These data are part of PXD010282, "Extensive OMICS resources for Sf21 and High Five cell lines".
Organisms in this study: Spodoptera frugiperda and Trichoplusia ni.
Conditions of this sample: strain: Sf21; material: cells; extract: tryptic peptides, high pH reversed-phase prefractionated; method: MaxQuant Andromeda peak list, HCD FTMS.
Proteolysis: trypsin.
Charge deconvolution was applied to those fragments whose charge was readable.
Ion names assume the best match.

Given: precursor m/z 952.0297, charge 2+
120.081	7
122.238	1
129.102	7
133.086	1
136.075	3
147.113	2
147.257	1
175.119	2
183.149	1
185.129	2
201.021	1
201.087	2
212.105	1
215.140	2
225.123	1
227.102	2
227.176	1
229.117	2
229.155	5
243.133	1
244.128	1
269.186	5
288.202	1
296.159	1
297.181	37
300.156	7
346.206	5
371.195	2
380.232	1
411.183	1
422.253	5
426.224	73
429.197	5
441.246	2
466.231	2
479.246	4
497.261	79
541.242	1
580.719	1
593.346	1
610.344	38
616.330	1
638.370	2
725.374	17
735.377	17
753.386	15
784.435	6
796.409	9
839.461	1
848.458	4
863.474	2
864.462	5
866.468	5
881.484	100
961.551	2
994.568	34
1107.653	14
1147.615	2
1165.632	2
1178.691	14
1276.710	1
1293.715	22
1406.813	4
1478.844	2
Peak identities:
881.484 b8
994.568 b9
725.374 y6
1178.691 b11
1107.653 b10
796.409 y7
784.435 b7
864.462 b8-17
371.195 int. PVSS
175.119 y1
441.246 b8^2+
863.474 b8-18
593.346 b5-17
Candidates, best first:
1. REKPVSSPILAEGHQVR [medium, 70%]
Neutral mass: 1902.045 Da